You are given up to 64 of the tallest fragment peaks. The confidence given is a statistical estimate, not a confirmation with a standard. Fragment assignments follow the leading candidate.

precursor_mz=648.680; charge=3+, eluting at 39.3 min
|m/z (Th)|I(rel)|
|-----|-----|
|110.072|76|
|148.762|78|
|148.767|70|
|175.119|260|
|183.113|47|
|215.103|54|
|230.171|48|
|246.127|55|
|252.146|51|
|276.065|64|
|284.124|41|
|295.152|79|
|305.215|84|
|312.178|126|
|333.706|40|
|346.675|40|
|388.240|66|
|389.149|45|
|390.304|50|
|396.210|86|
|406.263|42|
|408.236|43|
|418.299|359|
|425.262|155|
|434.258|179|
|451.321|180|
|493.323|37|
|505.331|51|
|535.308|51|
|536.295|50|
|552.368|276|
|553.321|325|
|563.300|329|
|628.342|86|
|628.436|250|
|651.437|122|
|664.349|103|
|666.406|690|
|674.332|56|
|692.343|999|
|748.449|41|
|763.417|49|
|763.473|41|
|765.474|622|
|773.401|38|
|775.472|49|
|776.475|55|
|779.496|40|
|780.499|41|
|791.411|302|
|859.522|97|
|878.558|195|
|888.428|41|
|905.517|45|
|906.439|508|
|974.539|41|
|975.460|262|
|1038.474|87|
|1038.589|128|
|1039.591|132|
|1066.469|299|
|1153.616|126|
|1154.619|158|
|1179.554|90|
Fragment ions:
ion	m/z
y1 +R	175.119
y2 +H	312.178
y3 +L	425.262
y4 +Q	553.321
y5 +L	666.406
y5++	333.706
y6 +V	765.474
y7 +L	878.558
y8 +C(cam)	1038.589
y9 +D	1153.616
b1 +(tmtpro)-E	434.258
b2 +E	563.300
b3 +E	692.343
b4 +V	791.411
b5 +D	906.439
b6 +C(cam)	1066.469
b7 +L	1179.554
y2-NH3	295.152
y3-NH3	408.236
y4-NH3	536.295
y6-NH3	748.449
b3-H2O	674.332
b4-H2O	773.401
b5-H2O	888.428
a1	406.263
a2	535.308
a3	664.349
a4	763.417
a6	1038.474
int VD	215.103
int DC(cam)	276.065
int DC(cam)L	389.149
Imm-H	110.072
tag ion	305.215
y8 iso1	1039.591
y9 iso1	1154.619
Match: (tmtpro)-EEEVDC(cam)LVLQLHR
Confidence: 0.99
Modified residues: a TMTpro tag on the N-terminus and carbamidomethylation on C6
Chemical formula: C77[13C]7H139N21[15N]2O27S
Theoretical neutral mass: 1943.0107 Da
Protein's organism: Mus musculus
Observed mass: 1943.018 Da
Order not shown by the fragments: none

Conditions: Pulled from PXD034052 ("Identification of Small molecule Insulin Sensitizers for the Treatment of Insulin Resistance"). Material from Mus musculus was analysed. Experimental condition: multiplex: pooled TMTpro-16plex channels of mixed experimental conditions. Proteins were proteolysed with trypsin. Instrument: Orbitrap Eclipse; fragmentation: HCD.